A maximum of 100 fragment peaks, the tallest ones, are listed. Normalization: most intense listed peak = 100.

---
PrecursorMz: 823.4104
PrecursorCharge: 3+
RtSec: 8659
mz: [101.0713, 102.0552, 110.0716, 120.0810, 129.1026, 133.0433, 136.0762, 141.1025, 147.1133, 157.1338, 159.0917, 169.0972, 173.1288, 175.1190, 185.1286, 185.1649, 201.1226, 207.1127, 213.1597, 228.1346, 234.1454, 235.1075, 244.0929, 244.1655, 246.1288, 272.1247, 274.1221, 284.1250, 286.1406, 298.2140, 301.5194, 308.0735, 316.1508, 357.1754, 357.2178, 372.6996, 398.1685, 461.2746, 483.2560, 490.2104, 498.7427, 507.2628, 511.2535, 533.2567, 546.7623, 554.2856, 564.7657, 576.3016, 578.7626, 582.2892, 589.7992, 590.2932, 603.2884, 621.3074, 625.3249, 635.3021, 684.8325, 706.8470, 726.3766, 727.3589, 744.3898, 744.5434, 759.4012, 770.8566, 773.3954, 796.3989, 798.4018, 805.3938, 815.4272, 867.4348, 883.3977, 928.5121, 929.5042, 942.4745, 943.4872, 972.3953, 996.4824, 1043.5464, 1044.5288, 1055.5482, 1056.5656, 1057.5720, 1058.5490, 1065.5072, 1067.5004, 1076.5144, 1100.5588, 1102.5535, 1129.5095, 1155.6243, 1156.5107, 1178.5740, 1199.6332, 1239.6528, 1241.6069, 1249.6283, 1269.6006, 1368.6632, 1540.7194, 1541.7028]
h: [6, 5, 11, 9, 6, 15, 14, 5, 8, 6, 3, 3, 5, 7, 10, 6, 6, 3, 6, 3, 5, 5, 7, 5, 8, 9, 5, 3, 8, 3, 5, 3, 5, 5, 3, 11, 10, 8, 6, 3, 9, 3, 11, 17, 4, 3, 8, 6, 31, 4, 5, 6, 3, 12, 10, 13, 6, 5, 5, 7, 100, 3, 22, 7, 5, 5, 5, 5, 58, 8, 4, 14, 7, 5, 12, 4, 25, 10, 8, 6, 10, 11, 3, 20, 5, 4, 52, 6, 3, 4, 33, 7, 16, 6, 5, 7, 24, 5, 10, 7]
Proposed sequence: LALVHDM[Oxidation]AEC[Carbamidomethyl]IVGDIAPADNISK
Probability: 99%
Matched intensity: 65% | Bond coverage: 16 of 22 | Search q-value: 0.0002 | Source protein: 5'-deoxynucleotidase HDDC2 (HDDC2, A0A1L1RPZ3) | Protein positions: 66-88 | Neutral mass: 2467.209 Da
Annotated peaks: y1 (147.1133), y2 (234.1454), y4 (461.2746), y5 (576.3016), y7 (744.3898), y7 2+ (372.6996), y8 (815.4272), y9 (928.5121), y10 (1043.5464), y11 (1100.5588), y12 (1199.6332), b2 (185.1286), b3 (298.2140), b7 (796.3989), b8 (867.4348), b9 (996.4824), b9 2+ (498.7427), b10 (1156.5107), b10 2+ (578.7626), b11 (1269.6006), b11 2+ (635.3021), b12 (1368.6632), b12 2+ (684.8325), b14 (1540.7194), b14 2+ (770.8566), y1-H2O (129.1026), y7-H2O (726.3766), y7-NH3 (727.3589), y8-NH3 (798.4018), a2 (157.1338), a11 (1241.6069), internal AP-CO (141.1025), internal AP (169.0972), internal IS-CO (173.1288), internal LV-CO (185.1649), internal IS (201.1226), internal LV (213.1597), internal NI (228.1346), internal C[Carbamidomethyl]I-CO (246.1288), internal VGD (272.1247), internal C[Carbamidomethyl]I (274.1221), internal PAD (284.1250), internal GDI (286.1406), internal GDIA (357.1754), internal PADN (398.1685), internal PADNI (511.2535), Imm-E (102.0552), Imm-H (110.0716), Imm-C(cam) (133.0433)

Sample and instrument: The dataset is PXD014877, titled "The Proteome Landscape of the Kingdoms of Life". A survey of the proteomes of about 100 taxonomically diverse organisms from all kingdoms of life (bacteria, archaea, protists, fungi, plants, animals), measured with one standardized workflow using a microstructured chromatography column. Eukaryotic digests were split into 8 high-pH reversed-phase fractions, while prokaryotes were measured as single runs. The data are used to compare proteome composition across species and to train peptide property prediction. Recorded for this sample: organism: Gallus gallus; fraction: high-pH fraction 7. Proteins were subjected to digestion with trypsin. Instrument used: Q Exactive. Fragmentation used: HCD.